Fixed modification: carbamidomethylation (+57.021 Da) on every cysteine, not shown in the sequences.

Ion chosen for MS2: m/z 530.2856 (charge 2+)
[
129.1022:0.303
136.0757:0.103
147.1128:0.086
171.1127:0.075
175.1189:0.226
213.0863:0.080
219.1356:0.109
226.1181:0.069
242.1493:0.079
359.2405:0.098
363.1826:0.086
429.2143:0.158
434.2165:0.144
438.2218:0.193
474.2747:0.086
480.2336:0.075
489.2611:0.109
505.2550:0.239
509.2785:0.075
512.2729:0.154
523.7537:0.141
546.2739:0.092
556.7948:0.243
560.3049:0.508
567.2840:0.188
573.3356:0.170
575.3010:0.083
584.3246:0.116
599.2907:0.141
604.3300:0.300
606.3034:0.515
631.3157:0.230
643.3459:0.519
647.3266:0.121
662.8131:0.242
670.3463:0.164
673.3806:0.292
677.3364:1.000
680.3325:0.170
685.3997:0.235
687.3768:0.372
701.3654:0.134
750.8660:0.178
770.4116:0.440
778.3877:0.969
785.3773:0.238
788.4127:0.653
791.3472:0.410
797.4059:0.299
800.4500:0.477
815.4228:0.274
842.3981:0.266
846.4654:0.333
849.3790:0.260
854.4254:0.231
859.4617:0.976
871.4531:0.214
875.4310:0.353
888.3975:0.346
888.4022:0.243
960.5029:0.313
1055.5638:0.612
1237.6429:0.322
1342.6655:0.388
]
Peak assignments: y1+ +R (175.1189); y3+ +MG (363.1826); y4+ +A (434.2165); y5+ +A (505.2550); y6+ +T (606.3034); y7+ +A (677.3364); y8+ +T (778.3877); y9+ +P (875.4310); y9++ (438.2218); y9-H2O++ (429.2143)
Matches:
  LAPTATAAMGR (confidence 99%)
Calculated monoisotopic mass: 1058.5543 Da
Precursor error: +2.2 ppm
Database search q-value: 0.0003
Neutral mass: 1058.557 Da
Residues whose order the peaks leave open: L1-A2, M9-G10

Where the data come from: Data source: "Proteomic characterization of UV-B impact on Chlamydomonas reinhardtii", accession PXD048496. The biological source of the sample is Chlamydomonas reinhardtii. The sample: material: cells, membrane-enriched pellet; treatment: UV-B; time: 16 h; medium: High Salt Medium. Enzymatic digestion was performed using trypsin. Mass spectrometer: Q Exactive HF.